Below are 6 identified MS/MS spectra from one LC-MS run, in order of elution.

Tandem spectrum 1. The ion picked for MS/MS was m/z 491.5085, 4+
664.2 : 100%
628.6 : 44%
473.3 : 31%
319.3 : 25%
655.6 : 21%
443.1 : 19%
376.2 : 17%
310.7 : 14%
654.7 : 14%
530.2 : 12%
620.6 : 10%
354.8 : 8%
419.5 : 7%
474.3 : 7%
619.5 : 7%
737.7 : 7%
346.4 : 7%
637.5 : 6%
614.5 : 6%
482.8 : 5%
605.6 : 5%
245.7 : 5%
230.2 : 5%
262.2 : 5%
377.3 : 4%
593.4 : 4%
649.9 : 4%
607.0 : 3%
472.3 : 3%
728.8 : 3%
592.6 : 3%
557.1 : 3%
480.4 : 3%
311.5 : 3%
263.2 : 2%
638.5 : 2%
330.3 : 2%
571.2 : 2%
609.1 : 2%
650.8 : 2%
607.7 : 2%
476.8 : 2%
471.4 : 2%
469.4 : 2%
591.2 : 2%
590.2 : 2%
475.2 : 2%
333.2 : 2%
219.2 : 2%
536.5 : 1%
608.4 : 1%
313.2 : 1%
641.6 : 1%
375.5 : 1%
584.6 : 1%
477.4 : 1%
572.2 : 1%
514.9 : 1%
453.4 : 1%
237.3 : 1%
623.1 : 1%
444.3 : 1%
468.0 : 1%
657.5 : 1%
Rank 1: (tmt)-FFSPETLEEDYK(tmt)
ID confidence: 0.90
Other contenders: nothing close
Theoretical neutral mass: 1962.0028 Da
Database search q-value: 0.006
Source protein: Dynein axonemal heavy chain 6 (DNAH6, Q9C0G6)
Protein positions: 3771-3782
Order taken from the database: F1-P4, E5-E9, D10-Y11
Matched peaks: b4 2+ 354.8; y1 376.2; b3-H2O 593.4; y8 2+ 628.6; b9 2+ 655.6

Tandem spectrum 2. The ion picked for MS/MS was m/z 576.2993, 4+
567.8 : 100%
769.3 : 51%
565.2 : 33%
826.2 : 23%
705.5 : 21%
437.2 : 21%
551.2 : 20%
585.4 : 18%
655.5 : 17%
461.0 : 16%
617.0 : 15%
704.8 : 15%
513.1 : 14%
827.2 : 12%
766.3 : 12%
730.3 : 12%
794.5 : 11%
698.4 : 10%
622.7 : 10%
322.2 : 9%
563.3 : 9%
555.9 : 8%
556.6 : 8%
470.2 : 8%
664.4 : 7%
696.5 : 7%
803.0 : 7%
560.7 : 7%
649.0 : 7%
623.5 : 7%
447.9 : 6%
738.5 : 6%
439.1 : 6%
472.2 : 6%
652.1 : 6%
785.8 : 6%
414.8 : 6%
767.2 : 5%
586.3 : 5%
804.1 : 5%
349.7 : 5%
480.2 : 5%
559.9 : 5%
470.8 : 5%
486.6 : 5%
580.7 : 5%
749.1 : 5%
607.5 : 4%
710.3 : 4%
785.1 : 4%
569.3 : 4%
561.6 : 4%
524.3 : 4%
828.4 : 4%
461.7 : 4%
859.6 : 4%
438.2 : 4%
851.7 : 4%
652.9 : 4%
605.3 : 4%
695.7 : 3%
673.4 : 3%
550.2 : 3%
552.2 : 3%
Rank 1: (tmt)-EILLEMIHSIQNSQDM(ox)R
ID confidence: 0.99
Other contenders: nothing close
Theoretical neutral mass: 2301.1660 Da
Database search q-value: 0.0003
Source protein: BAG family molecular chaperone regulator 2 (BAG2, O95816)
Protein positions: 54-70
Order taken from the database: E1-I2, E5-I10, M16-R17
Matched peaks: y2 322.2; y3 437.2; y3 M+1 438.2; b2 472.2; y4 565.2; b3 585.4; b3 M+1 586.3; b4 698.4; b10 2+ 704.8; y6 766.3; y6 M+1 767.2; b11 2+ 769.3; b12 2+ 826.2

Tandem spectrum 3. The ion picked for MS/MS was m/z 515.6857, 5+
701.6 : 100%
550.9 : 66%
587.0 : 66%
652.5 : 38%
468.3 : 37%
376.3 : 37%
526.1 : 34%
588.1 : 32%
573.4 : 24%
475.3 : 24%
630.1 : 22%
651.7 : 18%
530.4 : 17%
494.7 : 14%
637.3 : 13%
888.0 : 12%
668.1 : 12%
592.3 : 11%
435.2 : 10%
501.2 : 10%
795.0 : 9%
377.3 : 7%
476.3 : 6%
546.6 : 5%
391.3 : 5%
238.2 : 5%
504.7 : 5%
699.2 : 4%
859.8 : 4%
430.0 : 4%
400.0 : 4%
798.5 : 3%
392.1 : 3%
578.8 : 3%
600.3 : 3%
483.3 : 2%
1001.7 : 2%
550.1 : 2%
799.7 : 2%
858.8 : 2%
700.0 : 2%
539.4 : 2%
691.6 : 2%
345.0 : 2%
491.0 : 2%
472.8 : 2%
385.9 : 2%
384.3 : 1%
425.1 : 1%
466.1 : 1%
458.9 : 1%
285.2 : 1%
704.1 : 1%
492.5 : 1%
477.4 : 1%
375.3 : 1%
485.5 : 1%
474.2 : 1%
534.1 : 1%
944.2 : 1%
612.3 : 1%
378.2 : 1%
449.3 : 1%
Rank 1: (tmt)-YMHSGPVVAMVWEGLNVVK(tmt)
ID confidence: 0.99
Other contenders: nothing close
Theoretical neutral mass: 2573.3904 Da
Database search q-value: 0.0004
Order taken from the database: Y1-V7, A9-M10, G14-V17
Matched peaks: y2 2+ 238.2; y1 376.3; y1 M+1 377.3; y6 2+ 430.0; y2 475.3; y2 M+1 476.3; y7 2+ 494.7; b7 2+ 501.2; b8 2+ 550.9; y9 2+ 637.3; b10 2+ 651.7; b11 2+ 701.6

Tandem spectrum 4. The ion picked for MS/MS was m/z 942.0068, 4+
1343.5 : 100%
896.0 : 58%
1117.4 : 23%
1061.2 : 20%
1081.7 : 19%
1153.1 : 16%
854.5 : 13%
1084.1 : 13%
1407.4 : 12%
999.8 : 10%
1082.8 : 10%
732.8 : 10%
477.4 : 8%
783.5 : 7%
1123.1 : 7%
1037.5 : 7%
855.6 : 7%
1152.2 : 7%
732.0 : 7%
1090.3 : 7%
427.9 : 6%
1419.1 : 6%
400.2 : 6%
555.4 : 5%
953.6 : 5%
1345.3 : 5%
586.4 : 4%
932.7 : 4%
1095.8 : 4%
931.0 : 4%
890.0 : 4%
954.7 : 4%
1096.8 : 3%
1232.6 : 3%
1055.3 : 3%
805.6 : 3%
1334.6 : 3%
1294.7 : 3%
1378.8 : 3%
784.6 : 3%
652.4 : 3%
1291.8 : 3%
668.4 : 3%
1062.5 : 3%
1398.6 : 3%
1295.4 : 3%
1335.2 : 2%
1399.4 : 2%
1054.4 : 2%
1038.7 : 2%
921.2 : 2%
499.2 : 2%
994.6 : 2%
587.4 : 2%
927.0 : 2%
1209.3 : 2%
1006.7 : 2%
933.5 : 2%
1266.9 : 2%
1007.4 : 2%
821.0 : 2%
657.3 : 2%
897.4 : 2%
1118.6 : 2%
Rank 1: (tmt)-VLIIDAVQPGNILDSFTVC(cam)NSHVLC(cam)IASVPGAR
ID confidence: 0.99
Other contenders: nothing close
Theoretical neutral mass: 3763.9956 Da
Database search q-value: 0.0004
Source protein: C-Jun-amino-terminal kinase-interacting protein 4 (SPAG9, O60271)
Protein positions: 770-802
Order taken from the database: V1-I3, P9-I12, D14-S15, T17-A27, P30-R33
Matched peaks: y4 400.2; y5 499.2; b3 555.4; y6 586.4; y6 M+1 587.4; b4 668.4; b5 783.5; b5 M+1 784.6; b6 854.5; b6 M+1 855.6; y17 2+ 921.2; b7 953.6; b7 M+1 954.7; y18 2+ 994.6; b8 1081.7; b8 M+1 1082.8; y20 2+ 1095.8; y21 2+ 1152.2

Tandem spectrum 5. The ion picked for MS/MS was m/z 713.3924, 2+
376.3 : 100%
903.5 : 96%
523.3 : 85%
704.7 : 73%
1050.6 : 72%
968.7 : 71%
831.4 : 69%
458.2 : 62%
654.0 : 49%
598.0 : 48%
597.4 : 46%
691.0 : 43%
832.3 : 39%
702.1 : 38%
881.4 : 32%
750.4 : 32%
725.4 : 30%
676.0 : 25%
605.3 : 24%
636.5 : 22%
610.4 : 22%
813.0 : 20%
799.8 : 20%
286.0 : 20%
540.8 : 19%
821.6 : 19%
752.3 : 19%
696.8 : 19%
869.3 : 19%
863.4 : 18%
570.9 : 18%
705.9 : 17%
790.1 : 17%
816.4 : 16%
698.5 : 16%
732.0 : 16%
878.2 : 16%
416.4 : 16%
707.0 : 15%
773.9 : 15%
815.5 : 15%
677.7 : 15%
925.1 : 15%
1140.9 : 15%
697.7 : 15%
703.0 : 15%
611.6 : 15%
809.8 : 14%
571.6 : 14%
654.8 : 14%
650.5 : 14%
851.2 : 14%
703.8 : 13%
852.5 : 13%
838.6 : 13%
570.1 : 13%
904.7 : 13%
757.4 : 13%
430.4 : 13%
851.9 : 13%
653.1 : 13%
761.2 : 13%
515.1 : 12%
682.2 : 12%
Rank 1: (ac)-MGNIFANLFK(tmt)
ID confidence: 0.99
Other contenders: nothing close
Theoretical neutral mass: 1424.7689 Da
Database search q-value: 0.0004
Source protein: ADP-ribosylation factor 1 (ARF1, P84077)
Protein positions: 1-10
Order taken from the database: M1-I4
Matched peaks: y1 376.3; b4 458.2; y2 523.3; b5 605.3; y3 636.5; parent-H2O 2+ 704.7; y4 750.4; y5 821.6; b8 903.5; b8 M+1 904.7; y6 968.7; b9 1050.6

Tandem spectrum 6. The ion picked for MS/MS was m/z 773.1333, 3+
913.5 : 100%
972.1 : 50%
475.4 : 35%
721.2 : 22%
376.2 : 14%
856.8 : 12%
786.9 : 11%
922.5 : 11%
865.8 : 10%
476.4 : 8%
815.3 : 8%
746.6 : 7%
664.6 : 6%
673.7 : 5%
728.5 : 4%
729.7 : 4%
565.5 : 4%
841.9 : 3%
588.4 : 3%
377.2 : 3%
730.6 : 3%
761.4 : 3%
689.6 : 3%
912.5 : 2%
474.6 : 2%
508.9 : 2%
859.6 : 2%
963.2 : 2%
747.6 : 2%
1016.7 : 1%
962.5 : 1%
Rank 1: (tmt)-C(cam)TADILLLDTLLGTLVK(tmt)
ID confidence: 0.90
Other contenders: nothing close
Theoretical neutral mass: 2316.3744 Da
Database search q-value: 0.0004
Source protein: E3 ubiquitin-protein ligase UBR5 (UBR5, O95071)
Protein positions: 1391-1407
Order taken from the database: C1-L8, D9-T10
Matched peaks: y1 376.2; y1 M+1 377.2; y2 475.4; y2 M+1 476.4; b8 2+ 565.5; y3 588.4; b10-H2O 2+ 664.6; b10 2+ 673.7; y4 689.6; b11-H2O 2+ 721.2; y5-H2O 728.5; y5 746.6; y5 M+1 747.6; b12 2+ 786.9; b13 2+ 815.3; b14-H2O 2+ 856.8; y6 859.6; b14 2+ 865.8; b15 2+ 922.5

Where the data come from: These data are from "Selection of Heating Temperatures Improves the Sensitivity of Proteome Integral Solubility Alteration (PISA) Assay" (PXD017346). Sample species: Homo sapiens. Sample details: material: cell line lysate. The peptides come from proteins digested with trypsin. Instrument used: Orbitrap Fusion. Fragmentation used: CID. Low-resolution MS/MS; allow 0.5 m/z on fragment masses.